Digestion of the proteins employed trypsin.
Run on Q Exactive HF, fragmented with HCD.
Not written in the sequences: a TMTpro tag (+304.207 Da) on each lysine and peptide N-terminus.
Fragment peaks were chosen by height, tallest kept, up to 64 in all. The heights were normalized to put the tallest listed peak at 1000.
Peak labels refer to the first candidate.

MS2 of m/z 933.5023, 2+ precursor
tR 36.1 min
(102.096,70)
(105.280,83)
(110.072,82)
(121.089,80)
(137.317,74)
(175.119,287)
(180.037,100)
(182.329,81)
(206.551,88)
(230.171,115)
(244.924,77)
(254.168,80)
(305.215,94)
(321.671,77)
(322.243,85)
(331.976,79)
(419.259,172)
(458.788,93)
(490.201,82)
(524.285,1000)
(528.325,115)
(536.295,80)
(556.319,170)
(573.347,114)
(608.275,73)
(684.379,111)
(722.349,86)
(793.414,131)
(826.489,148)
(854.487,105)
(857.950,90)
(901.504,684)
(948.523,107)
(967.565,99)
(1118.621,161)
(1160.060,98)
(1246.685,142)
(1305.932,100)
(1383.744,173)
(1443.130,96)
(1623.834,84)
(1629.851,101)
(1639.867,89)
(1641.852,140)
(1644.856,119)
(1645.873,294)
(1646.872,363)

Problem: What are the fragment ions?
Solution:
110.072 → immonium H
175.119 → y1
305.215 → whole tag
419.259 → b1
524.285 → y4
528.325 → a2
556.319 → b2
684.379 → b3
722.349 → y6-CH4SO
826.489 → a5
854.487 → b5
901.504 → parent-CH4SO^2
948.523 → y8-CH4SO
967.565 → b6
1118.621 → y10-CH4SO
1246.685 → y11-CH4SO
1383.744 → y12-CH4SO

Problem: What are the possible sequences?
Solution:
1. NHQGLLLM(ox)DTTFR, secure, 99%

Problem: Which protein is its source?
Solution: Pyruvate carboxylase, mitochondrial (Pc, Q05920), residues 559 to 571; it is shared, with other genes numbering 1.

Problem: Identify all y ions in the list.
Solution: y1 and y4.

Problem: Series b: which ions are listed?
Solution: b1, b2, b3, b5 and b6.

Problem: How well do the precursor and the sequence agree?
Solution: The m/z should be 933.4968 in theory, so the error is +5.9 ppm.